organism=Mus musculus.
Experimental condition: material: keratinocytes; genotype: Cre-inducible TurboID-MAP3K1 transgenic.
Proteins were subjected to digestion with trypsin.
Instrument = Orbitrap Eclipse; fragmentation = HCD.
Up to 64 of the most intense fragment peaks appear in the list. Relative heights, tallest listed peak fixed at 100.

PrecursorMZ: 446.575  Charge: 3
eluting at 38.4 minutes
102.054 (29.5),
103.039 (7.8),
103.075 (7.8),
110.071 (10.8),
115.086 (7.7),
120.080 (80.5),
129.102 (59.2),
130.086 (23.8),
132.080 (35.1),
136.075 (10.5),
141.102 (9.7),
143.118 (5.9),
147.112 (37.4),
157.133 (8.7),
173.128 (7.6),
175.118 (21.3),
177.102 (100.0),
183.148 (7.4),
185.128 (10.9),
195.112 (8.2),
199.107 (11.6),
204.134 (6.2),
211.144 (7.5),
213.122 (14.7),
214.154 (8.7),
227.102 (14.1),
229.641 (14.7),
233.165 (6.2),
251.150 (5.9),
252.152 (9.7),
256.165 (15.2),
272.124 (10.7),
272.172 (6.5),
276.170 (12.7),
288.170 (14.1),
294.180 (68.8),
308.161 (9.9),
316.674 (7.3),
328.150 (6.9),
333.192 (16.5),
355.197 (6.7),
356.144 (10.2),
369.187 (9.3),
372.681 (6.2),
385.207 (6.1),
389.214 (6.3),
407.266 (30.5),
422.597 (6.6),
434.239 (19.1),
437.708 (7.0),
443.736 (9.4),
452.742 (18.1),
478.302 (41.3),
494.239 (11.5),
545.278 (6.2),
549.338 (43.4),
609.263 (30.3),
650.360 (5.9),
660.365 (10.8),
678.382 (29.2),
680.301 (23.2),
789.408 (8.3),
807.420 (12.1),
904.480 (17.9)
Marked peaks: 102.054 [Imm-E] | 120.080 [Imm-F] | 129.102 [y1-18] | 130.086 [y1-17] | 147.112 [y1] | 157.133 [int(AL-28)] | 177.102 [a1] | 185.128 [int(AL)] | 199.107 [int(TP)] | 204.134 [y3^2+] | 227.102 [int(PE)] | 256.165 [int(AAL)] | 272.124 [int(EAA)] | 276.170 [y2-18] | 294.180 [y2] | 328.150 [int(TPE)] | 333.192 [b2] | 356.144 [int(PEE)] | 385.207 [int(EAAL)] | 407.266 [y3] | 434.239 [b3] | 443.736 [y8-18^2+] | 452.742 [y8^2+] | 478.302 [y4] | 549.338 [y5] | 660.365 [y6-18] | 678.382 [y6] | 789.408 [y7-18] | 807.420 [y7] | 904.480 [y8]
Peptide: (cam)-FKTPEEAALFK - 70%; something else - 30%
Measured neutral mass: 1336.703 Da